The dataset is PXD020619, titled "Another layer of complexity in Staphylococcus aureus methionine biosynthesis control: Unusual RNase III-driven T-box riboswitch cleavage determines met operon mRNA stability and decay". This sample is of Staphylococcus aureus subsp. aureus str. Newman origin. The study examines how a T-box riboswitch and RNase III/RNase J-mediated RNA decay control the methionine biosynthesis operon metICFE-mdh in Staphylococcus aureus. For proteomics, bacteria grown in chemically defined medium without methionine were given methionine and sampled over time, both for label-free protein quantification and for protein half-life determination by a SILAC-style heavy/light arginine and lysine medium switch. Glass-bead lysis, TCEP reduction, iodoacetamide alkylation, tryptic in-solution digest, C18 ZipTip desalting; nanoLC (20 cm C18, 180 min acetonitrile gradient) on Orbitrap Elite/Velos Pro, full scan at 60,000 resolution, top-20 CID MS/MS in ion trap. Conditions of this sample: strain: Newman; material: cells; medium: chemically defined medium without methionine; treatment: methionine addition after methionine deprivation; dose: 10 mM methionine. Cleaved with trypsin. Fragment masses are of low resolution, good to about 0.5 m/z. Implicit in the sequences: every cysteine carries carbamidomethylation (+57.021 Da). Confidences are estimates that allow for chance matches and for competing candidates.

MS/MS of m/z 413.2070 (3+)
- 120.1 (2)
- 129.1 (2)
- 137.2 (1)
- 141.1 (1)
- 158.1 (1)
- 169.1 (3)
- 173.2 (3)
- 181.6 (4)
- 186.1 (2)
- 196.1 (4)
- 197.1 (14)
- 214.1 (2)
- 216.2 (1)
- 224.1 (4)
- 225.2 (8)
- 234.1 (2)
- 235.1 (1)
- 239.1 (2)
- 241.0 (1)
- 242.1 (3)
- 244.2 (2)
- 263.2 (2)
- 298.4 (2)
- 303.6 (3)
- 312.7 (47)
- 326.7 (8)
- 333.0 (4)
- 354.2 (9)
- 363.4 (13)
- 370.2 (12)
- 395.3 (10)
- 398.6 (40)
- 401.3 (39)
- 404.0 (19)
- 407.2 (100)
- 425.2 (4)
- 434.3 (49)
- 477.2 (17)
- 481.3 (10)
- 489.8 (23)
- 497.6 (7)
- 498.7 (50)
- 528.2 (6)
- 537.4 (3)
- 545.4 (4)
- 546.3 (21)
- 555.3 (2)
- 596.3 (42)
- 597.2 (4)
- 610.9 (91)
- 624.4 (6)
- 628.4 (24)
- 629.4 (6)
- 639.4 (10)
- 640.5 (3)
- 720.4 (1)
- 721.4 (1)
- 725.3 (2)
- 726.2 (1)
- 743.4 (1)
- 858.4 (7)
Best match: QIEAGDFDKSK
ID confidence: 99%
Mods: none | Monoisotopic mass: 1236.5986 Da | Precursor mass error: +0.4 ppm | Share of listed intensity explained: 60% | Backbone bonds with an ion: 7 of 10 | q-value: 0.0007 | Protein: 5-methyltetrahydropteroyltriglutamate--homocysteine methyltransferase (metE, A6QE38) | Residues: 269-279 | Organism: Staphylococcus aureus | Measured neutral mass: 1236.599 Da | Residues whose order the peaks leave open: D8-K11
Matched peaks: 407.2 = p-18^3+, 498.7 = y9^2+, 434.3 = y8^2+, 312.7 = y5^2+, 596.3 = b6-18, 398.6 = y7^2+, 489.8 = y9-18^2+, 546.3 = b10^2+ or y10-18^2+, 477.2 = y4, 370.2 = y6^2+, 481.3 = b5-18, 354.2 = b3-17, 225.2 = b2-17, 858.4 = b8-18, 624.4 = y5, 597.2 = b6-18 iso1, 224.1 = b2-18, 242.1 = b2, 120.1 = Imm-F, 555.3 = y10^2+, 214.1 = a2